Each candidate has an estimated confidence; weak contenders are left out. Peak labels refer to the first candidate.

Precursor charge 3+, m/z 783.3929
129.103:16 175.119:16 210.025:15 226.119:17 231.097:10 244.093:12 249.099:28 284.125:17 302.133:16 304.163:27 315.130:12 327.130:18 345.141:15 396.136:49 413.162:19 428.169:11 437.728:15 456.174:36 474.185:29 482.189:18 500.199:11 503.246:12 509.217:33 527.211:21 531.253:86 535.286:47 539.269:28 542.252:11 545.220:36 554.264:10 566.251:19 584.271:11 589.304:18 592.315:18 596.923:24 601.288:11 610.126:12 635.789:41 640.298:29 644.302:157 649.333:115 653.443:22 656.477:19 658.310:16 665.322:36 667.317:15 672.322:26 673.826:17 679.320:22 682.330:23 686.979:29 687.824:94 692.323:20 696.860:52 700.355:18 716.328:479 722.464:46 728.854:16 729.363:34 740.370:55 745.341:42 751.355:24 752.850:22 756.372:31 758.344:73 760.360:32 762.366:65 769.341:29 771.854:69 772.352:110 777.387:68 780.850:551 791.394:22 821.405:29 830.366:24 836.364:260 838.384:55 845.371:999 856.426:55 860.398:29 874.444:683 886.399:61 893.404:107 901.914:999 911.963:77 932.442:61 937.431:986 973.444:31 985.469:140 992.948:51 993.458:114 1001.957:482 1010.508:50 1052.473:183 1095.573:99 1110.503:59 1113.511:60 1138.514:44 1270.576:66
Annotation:
| m/z | ion |
|---|---|
| 129.103 | y1-H2O |
| 249.099 | b2-NH3 |
| 396.136 | b3-NH3 |
| 413.162 | b3 |
| 437.728 | y9 2+ |
| 509.217 | b4-NH3 |
| 535.286 | y5 |
| 592.315 | y6 |
| 601.288 | b12-NH3 2+ |
| 649.333 | y7 |
| 658.310 | y13 2+ |
| 665.322 | b13-NH3 2+ |
| 673.826 | b13 2+ |
| 728.854 | b14-H2O 2+ |
| 729.363 | b14-NH3 2+ |
| 760.360 | y8-NH3 |
| 762.366 | y16-NH3 2+ |
| 777.387 | y8 |
| 791.394 | b7-NH3 |
| 856.426 | y9-H2O |
| 874.444 | y9 |
| 911.963 | y19 2+ |
| 985.469 | y10-NH3 |
| 1113.511 | y11-NH3 |
Peptide call: QHM[Oxidation]IGPKPGAGQQQPQGGPGSFK, 0.90
Modifications: oxidation on M3 | Precursor error: +3.3 ppm | Share of listed intensity explained: 18% | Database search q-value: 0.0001 | Source protein: Polyadenylate-binding protein (BN1205_065695, A0A125YFB9) | Position in protein: 629-651 | Protein's organism: Toxoplasma gondii | Measured neutral mass: 2347.157 Da | Order not shown by the fragments: Q1-M3, G5-A10, G11-Q13, P19-K23
Likely also present: AGDTEALEEGSPEGTQGEREER (3+), giving y1 175.119, b3 244.093, y2 304.163, b4 345.141, b5 474.185, b6 545.220, y4 589.304

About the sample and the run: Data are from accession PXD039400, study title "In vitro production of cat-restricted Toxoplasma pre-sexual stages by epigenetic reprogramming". Species in the dataset: Homo sapiens and Toxoplasma gondii RH. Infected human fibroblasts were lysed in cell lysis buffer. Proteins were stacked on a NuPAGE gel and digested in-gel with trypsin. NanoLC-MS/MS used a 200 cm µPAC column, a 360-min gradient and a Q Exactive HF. Sample conditions: strain: RH AP2XII-1 mAID / AP2XI-2 mAID; material: infected human foreskin fibroblast cells; genotype: AP2XII-1 and AP2XI-2 conditional double knockdown (auxin-inducible degron); treatment: indole-3-acetic acid (AP2 depletion); time: 48 h; medium: DMEM with 10% fetal bovine serum. The proteins had been digested by trypsin. Data were collected on Q Exactive HF.